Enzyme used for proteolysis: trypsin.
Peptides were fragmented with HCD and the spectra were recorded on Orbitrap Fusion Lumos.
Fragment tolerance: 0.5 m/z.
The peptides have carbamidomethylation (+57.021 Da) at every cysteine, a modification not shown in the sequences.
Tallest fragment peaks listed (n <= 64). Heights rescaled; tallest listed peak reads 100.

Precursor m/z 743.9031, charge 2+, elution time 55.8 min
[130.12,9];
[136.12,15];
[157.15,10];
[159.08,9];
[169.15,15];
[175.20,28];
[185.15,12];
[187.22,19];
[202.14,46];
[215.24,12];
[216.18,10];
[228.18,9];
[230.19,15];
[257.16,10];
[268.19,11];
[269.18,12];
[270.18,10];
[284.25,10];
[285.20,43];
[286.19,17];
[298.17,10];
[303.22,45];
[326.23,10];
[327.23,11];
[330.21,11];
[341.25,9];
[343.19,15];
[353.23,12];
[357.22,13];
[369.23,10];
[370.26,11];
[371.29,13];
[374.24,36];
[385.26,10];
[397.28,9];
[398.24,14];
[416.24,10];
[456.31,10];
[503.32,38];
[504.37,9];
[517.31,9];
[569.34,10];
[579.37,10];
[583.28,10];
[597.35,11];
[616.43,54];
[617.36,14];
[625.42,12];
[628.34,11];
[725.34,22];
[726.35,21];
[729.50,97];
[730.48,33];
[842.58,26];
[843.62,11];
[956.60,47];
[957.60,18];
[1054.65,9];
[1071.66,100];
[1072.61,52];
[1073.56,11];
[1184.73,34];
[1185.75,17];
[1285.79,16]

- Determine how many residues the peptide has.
  The peptide has 13 residues.

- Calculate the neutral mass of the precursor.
  1485.792 Da. Working: subtract the proton mass 1.00728 from the m/z, then multiply by 2.

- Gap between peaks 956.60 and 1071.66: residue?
  That is a gap of 115.06, so it matches aspartate (D) (residue mass 115.03).

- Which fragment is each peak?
  175.20 y1 +R, 374.24 y3 +AQ, 503.32 y4 +E, 616.43 y5 +L, 729.50 y6 +L, 842.58 y7 +I, 956.60 y8 +N, 1071.66 y9 +D, 1184.73 y10 +I, 1285.79 y11 +T, 202.14 b2 +SN, 416.24 b4 +TI, 157.15 y1-H2O, 357.22 y3-NH3, 1054.65 y9-NH3, 185.15 b2-NH3, 398.24 b4-H2O, 628.34 b6-NH3, 285.20 b3-H2O or y2-H2O, 303.22 y2 or b3, 504.37 y4 M+1, 617.36 y5 M+1, 730.48 y6 M+1, 843.62 y7 M+1, 957.60 y8 M+1, 1072.61 y9 M+1, 1185.75 y10 M+1

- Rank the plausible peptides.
  SNTIDNILLEAQR [confident, 99%]

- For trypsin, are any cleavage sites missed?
  None were missed.

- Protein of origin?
  2-oxoisovalerate dehydrogenase subunit alpha (Tb10.70.7550, Q38CH4), residues 82 to 94.

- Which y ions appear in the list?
  y1, y3, y4, y5, y6, y7, y8, y9, y10 and y11.